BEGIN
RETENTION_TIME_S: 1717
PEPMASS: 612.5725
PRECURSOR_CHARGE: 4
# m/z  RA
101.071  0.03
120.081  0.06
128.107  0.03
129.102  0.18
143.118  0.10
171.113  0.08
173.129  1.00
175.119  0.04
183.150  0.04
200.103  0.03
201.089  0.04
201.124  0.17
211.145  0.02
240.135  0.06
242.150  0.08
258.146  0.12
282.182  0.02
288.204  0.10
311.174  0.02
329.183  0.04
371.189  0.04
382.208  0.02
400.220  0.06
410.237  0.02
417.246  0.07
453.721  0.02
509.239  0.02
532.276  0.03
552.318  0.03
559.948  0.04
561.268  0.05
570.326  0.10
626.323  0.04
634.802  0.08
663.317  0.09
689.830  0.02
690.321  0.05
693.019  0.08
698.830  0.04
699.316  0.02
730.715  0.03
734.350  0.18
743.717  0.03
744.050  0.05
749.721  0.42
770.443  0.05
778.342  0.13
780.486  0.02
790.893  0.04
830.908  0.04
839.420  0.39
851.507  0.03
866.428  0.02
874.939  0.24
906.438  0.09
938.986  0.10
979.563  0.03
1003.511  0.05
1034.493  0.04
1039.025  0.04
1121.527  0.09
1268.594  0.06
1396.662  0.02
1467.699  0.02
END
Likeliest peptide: SIGLAEKAPIAQFSQKDMDELR
Probability: 50%
Close rivals: SIGLAEKAPIAQFSQKDMDEIR (50%)
Precursor neutral mass: 2446.261 Da
Fragment assignments, taking the likeliest candidate: y1 175.12, y2 288.20, y3 417.25, y4 532.28, y5 663.32, y6 778.34, y7 906.44, y7^2 453.72, y8 1034.49, y9 1121.53, y9^2 561.27, y10 1268.59, y10^2 634.80, y11 1396.66, y11^2 698.83, y12 1467.70, y12^2 734.35, y13^2 790.89, y14^2 839.42, y14^3 559.95, y15^2 874.94, y16^2 938.99, y16^3 626.32, y17^2 1003.51, y18^2 1039.03, y18^3 693.02, y19^3 730.72, y20^3 749.72, b2 201.12, b3 258.15, b8 770.44, y3-NH3 400.22, y8-NH3^2 509.24, y11-H2O^2 689.83, y11-NH3^2 690.32, y14-NH3^2 830.91, y15-NH3^2 866.43, b3-H2O 240.14, a2 173.13, int IG-CO 143.12, int IG 171.11, int PI-CO 183.15, int AQ 200.10, int AE 201.09, int PI 211.15, int GLA 242.15, int API 282.18, int AEK-H2O 311.17, int AEK 329.18, imm. Q 101.07, imm. F 120.08

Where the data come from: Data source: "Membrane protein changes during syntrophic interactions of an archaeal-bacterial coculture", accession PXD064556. The study's record names Nitratidesulfovibrio vulgaris str. Hildenborough and Methanococcus maripaludis S2. Enzymatic digestion was performed using trypsin. The instrument in this experiment was Orbitrap Exploris 480; ions were fragmented by HCD.